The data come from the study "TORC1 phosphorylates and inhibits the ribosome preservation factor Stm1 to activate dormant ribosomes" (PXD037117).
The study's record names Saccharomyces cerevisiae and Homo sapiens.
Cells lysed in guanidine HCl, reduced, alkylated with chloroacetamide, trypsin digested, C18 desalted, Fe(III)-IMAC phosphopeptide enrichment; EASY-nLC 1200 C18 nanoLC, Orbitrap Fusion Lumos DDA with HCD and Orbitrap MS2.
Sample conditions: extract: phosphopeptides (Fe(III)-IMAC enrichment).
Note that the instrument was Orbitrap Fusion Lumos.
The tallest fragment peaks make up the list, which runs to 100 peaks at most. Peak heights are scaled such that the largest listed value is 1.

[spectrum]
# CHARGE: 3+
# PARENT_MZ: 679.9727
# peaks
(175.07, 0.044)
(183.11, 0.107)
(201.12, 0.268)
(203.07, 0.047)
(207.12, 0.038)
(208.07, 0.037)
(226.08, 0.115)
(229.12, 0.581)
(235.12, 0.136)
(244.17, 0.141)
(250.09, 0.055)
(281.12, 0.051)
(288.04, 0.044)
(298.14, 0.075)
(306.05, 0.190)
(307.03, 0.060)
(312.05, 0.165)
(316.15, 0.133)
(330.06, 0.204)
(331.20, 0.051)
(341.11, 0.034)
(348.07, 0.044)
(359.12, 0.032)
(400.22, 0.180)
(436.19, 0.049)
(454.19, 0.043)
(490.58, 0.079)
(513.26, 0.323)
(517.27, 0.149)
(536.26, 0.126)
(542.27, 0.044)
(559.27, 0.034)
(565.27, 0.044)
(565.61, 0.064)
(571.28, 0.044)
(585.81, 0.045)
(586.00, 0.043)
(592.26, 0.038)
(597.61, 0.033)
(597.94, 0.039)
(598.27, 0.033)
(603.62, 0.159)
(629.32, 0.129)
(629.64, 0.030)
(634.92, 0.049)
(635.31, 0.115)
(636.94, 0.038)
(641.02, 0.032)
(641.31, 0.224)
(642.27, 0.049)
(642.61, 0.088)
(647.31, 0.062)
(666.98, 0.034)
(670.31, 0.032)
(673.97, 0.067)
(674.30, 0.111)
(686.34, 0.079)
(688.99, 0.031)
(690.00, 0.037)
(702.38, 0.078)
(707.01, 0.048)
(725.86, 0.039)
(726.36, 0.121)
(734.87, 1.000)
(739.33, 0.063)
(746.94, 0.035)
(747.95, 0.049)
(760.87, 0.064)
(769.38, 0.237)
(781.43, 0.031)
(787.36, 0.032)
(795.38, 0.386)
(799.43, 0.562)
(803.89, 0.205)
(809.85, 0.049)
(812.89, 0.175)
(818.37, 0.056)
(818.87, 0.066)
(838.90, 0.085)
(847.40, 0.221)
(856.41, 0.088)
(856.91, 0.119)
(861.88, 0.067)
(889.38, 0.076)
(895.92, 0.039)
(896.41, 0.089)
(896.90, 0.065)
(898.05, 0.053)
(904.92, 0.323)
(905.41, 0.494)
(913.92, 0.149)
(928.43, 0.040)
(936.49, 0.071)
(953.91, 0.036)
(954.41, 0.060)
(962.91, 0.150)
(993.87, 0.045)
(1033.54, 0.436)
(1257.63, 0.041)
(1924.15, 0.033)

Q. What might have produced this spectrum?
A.
1. LDSSS(ph)PNSHPHPSGLNSPK: very high, 99%

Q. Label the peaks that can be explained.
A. 734.87 = y14(2+) | 229.12 = b2 | 799.43 = y8 | 1033.54 = y10 | 201.12 = a2 | 769.38 = y15-H3PO4(2+) | 400.22 = y8(2+) | 812.89 = y16-H3PO4(2+) | 962.91 = y18(2+) | 913.92 = y18-H3PO4(2+) | 517.27 = y10(2+) | 244.17 = y2 | 235.12 = int HP | 316.15 = b3 | 629.32 = y12(2+) | 726.36 = y14-NH3(2+) | 856.91 = y17-H3PO4(2+)+i | 674.30 = precursor-H2O(3+)+i | 856.41 = y17-H3PO4(2+) | 642.61 = y18(3+)+i | 686.34 = y13(2+) | 702.38 = y7 | 298.14 = b3-H2O | 936.49 = y9 | 861.88 = y16(2+) | 673.97 = precursor-H2O(3+) | 818.87 = y15(2+)+i | 647.31 = precursor-H3PO4(3+) | 954.41 = y18-NH3(2+) | 818.37 = y15(2+) | 331.20 = y3 | 809.85 = y15-NH3(2+) | 436.19 = int PNSH | 642.27 = y18(3+) | 203.07 = int DS | 585.81 = y11(2+) | 175.07 = int SS | 1257.63 = y12 | 725.86 = y14-H2O(2+) | 207.12 = int HP-CO | 953.91 = y18-H2O(2+) | 670.31 = int PNSHPH | 781.43 = y8-H2O